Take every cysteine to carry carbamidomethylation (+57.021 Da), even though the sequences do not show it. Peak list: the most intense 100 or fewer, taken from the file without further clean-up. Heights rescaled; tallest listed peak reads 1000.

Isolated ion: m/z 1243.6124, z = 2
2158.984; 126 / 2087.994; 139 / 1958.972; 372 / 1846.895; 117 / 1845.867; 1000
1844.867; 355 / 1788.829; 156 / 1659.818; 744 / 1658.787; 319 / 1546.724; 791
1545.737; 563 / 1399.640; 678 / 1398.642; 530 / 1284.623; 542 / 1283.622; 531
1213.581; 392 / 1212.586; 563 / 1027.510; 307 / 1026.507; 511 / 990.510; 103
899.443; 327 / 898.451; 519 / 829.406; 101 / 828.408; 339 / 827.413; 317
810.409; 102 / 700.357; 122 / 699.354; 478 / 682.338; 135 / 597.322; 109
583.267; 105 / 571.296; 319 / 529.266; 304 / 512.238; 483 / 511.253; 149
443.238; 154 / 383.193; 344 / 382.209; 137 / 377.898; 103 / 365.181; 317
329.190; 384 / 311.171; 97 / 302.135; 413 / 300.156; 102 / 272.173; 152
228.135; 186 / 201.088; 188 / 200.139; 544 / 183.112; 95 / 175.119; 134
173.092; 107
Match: QVTAELGELFDAWQAQQQNGPR (high, 99%)
Mods: none | Formula: C108H164N32O36 | Matched intensity: 76% | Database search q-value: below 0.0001 | Observed mass: 2485.210 Da | Order not shown by the fragments: Q1-V2, T3-E5
Assigned peaks: 175.119 is y1 | 272.173 is y2 | 329.190 is y3 | 443.238 is y4 | 571.296 is y5 | 827.413 is y7 | 898.451 is y8 | 1026.507 is y9 | 1212.586 is y10 | 1283.622 is y11 | 1398.642 is y12 | 1545.737 is y13 | 1658.787 is y14 | 1844.867 is y16 | 228.135 is b2 | 529.266 is b5 | 699.354 is b7 | 828.408 is b8 | 1659.818 is b15 | 311.171 is b3-H2O | 382.209 is b4-H2O | 383.193 is b4-NH3 | 511.253 is b5-H2O | 512.238 is b5-NH3 | 682.338 is b7-NH3 | 810.409 is b8-H2O | 200.139 is a2 | 173.092 is internal TA | 201.088 is internal AE | 300.156 is internal ELG | 302.135 is internal TAE | 700.357 is b7 isotope | 829.406 is b8 isotope | 1027.510 is y9 isotope | 1213.581 is y10 isotope | 1284.623 is y11 isotope | 1399.640 is y12 isotope

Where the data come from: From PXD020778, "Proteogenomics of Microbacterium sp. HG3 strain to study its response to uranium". Source organism: Microbacterium sp. The sample: strain: HG3. The peptides come from proteins digested with trypsin. Acquisition was done on Q Exactive HF.